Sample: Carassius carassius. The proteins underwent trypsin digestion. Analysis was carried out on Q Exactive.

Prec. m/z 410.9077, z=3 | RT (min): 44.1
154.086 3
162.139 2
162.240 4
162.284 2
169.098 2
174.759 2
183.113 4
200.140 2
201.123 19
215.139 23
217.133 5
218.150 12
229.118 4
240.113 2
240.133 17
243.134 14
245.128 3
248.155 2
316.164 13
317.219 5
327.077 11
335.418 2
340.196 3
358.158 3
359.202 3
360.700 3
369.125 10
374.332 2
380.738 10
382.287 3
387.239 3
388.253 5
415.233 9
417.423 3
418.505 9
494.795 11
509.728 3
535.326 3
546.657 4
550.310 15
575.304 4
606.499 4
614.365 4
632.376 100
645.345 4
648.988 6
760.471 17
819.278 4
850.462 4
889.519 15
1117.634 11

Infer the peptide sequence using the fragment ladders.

The uncharged mass of the precursor at m/z 410.9077 (3+) is 1229.701 Da.

y series (read from the C-terminus; start 19.018, water plus a proton):
y2 218.150: +199.132 = perhaps A + K (order unknown)
y3 317.219: +99.069 = V
y4 388.253: +71.034 = A
y5 535.326: +147.073 = F
y6 632.376: +97.050 = P
y7 760.471: +128.095 = K
y8 889.519: +129.048 = E
y10 1117.634: +228.115 = perhaps D + L/I, or E + V (order unknown)
How far from the last y ion to MH+? 113.07 = L/I

So far the sequence reads L{228.115}EKPFAV{199.132}, with masses in place of the unread parts. Read L as L or I.

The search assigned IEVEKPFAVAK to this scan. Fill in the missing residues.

The gap of 228.115 is EV, calculated 228.111.
The gap of 199.132 is AK, calculated 199.132.
Its calculated mass is 1229.702 Da, and the precursor gives 1229.701.

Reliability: very high
Ions assigned: 218.150 y2; 317.219 y3; 388.253 y4; 535.326 y5; 632.376 y6; 760.471 y7; 380.738 y7^2; 889.519 y8; 494.795 y9^2; 1117.634 y10; 243.134 b2; 200.140 y2-H2O; 201.123 y2-NH3; 550.310 y10-H2O^2; 215.139 a2; 217.133 int. PF-CO; 229.118 int. EV; 245.128 int. PF; 316.164 int. PFA; 358.158 int. EVE; 415.233 int. PFAV